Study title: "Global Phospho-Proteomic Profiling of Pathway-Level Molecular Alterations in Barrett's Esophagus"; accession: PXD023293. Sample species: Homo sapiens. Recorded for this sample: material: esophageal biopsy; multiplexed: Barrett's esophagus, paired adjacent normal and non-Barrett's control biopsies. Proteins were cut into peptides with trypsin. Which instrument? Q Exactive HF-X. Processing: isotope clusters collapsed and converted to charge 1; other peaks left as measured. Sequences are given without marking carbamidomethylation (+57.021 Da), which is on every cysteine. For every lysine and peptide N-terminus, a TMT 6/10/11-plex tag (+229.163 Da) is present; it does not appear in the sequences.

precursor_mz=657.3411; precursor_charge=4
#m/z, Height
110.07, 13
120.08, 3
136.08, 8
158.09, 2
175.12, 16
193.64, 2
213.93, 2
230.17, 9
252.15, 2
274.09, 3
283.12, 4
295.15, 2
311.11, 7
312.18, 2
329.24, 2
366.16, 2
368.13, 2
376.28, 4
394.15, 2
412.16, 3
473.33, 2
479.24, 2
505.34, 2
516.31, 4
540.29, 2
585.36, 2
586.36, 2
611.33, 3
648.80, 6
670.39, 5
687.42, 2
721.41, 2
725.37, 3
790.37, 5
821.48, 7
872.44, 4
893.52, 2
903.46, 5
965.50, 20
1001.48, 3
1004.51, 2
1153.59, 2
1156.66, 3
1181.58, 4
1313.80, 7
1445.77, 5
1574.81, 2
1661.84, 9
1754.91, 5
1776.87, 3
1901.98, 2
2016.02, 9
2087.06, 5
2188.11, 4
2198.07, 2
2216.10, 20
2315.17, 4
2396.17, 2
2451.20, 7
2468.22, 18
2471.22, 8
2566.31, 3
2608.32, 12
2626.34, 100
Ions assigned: 175.12: y1 +R, 312.18: y2 +H, 540.29: y4 +EV, 611.33: y5 +A, 725.37: y6 +N, 872.44: y7 +F, 1001.48: y8 +E, 1445.77: y10 +SK, 1574.81: y11 +E, 1661.84: y12 +S, 1776.87: y13 +D, 193.64: b1(2+) +R, 687.42: b4 +FPG, 965.50: b6 +YD, 1181.58: b8 +SE, 1754.91: b11 +SKE, 1901.98: b12 +F, 2016.02: b13 +N, 2087.06: b14 +A, 2216.10: b15 +E, 2315.17: b16 +V, 158.09: y1-NH3, 295.15: y2-NH3, 516.31: b2-NH3, 670.39: b4-NH3, 2198.07: b15-H2O, 505.34: a2, 1153.59: a8, 2188.11: a15, 2626.34: prec, 721.41: internal-SKEF, 110.07: imm. H, 120.08: imm. F, 136.08: imm. Y, 230.17: tag ion
Call: RFPGYDSESKEFNAEVHR (prob. 99%)
Modifications: only the fixed ones; Molecular formula: C111[13C]8H178N30[15N]2O35; Error: +0.4 ppm; Backbone bonds with an ion: 14 of 17; Protein: Large ribosomal subunit protein uL18 (RPL5, P46777); Order not shown by the fragments: F2-G4, S9-K10